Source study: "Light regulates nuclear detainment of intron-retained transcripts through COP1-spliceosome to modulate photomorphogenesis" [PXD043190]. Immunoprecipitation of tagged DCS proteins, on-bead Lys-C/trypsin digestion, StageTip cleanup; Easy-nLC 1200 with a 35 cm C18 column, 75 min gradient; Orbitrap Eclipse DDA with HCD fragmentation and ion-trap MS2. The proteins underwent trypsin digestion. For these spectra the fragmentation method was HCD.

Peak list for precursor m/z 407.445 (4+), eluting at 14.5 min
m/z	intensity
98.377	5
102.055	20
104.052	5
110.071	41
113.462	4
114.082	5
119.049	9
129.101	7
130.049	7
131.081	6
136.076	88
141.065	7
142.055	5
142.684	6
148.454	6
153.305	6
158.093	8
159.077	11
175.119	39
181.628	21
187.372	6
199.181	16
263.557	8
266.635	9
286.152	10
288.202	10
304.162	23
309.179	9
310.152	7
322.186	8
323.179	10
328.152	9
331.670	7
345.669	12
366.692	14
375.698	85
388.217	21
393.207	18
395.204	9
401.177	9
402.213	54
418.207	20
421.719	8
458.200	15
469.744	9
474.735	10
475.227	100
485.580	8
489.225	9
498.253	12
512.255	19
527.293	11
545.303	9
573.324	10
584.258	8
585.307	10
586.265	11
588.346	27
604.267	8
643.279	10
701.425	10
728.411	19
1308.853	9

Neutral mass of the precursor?
Mass (neutral) 1625.751 Da, computed as (m/z − 1.00728) × 4.

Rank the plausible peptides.
1. HKEHISAYGEGNER [0.99]

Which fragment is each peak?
{"175.119": "y1", "304.162": "y2", "418.207": "y3", "475.227": "y4", "604.267": "y5", "395.204": "b3", "266.635": "b4^2", "323.179": "b5^2", "366.692": "b6^2", "402.213": "b7^2", "512.255": "b9^2", "158.093": "y1-NH3", "286.152": "y2-H2O", "401.177": "y3-NH3", "458.200": "y4-NH3", "586.265": "y5-H2O", "643.279": "y6-H2O", "393.207": "b7-H2O^2", "474.735": "b8-H2O^2", "131.081": "int(SA-CO)", "141.065": "int(SA-H2O)", "159.077": "int(SA)", "102.055": "Imm-E", "110.071": "Imm-H", "136.076": "Imm-Y"}

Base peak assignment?
mz=475.227; ion=y4; description=the last 4 residues (GNER), charge 1+

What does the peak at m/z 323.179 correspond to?
m/z 323.179 is b5^2: the first 5 residues (HKEHI), charge 2+.